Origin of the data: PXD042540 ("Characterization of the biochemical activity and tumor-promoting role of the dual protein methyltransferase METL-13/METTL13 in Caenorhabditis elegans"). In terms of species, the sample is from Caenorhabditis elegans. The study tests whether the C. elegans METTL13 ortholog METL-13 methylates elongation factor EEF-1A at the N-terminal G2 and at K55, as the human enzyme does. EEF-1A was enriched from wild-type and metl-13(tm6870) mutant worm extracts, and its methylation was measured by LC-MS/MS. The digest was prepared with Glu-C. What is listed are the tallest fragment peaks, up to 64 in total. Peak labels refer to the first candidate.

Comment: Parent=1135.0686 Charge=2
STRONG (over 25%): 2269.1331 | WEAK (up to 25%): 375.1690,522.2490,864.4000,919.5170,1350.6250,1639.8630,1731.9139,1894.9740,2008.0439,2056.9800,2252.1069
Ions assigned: 522.2490 (y4), 919.5170 (b9), 1350.6250 (y12), 1894.9740 (b18), 2008.0439 (b19), 2056.9800 (y19), 2269.1331 (parent)
Proposed peptide: VIGIHWGGVPNEFNGAVFINE
Probability correct: 90%
Formula: C106H153N27O29
Monoisotopic mass: 2268.1328 Da
Protein: Glutamyl endopeptidase (sspA, P0C1U8)
Protein positions: 248-268